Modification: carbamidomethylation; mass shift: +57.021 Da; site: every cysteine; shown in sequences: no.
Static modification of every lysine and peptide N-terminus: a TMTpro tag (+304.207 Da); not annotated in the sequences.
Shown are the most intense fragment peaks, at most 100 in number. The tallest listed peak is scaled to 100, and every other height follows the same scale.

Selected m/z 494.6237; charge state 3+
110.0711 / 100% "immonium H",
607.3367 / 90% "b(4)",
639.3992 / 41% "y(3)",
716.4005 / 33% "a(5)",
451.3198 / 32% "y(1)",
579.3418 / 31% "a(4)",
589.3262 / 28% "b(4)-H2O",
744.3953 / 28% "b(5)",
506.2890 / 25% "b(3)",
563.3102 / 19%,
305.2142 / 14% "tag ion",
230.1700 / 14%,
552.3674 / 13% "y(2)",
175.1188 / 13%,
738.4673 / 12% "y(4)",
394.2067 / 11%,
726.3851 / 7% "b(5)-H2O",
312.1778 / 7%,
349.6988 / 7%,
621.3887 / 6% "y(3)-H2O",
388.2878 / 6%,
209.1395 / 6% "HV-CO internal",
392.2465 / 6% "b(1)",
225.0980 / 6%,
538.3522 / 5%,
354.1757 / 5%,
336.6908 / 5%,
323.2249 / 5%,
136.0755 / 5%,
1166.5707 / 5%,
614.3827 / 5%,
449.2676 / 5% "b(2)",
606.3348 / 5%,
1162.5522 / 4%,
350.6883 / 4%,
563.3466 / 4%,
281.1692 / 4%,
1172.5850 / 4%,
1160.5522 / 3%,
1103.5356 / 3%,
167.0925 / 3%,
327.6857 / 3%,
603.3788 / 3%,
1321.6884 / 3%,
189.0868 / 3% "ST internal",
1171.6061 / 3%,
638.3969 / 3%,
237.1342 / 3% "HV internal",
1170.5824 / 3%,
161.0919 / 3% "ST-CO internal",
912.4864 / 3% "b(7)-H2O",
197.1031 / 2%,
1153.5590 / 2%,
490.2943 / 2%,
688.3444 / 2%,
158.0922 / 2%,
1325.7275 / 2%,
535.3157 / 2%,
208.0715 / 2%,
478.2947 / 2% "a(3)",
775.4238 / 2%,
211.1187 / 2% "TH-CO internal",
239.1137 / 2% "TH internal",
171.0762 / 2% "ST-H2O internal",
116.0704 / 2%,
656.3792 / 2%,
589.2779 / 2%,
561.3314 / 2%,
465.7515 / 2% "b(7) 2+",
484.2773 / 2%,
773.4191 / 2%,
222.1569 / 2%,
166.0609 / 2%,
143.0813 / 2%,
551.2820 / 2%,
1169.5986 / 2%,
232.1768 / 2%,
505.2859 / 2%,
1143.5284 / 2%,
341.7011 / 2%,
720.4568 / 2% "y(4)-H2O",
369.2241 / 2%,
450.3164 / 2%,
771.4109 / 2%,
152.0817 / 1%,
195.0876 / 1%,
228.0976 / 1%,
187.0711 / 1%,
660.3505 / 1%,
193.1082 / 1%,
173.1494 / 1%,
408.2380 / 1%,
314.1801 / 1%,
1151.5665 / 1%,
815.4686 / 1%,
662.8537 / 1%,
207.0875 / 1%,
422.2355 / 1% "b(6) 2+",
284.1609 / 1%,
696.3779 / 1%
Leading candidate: SGGTHVSTK (confidence 99%)
Mods: only the fixed ones
Chemical formula: C51[13C]14H110N14[15N]4O20
Calculated monoisotopic mass: 1480.8495 Da
Mass error: -0.1 ppm
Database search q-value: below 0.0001
Stretches of unproven order: none

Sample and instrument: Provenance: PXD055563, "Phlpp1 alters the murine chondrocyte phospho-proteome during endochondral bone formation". This one is from Mus musculus. Sample details: material: chondrocytes; extract: total protein (unenriched); fraction: 06. Proteins were subjected to digestion with trypsin. Data acquired on Orbitrap Fusion Lumos.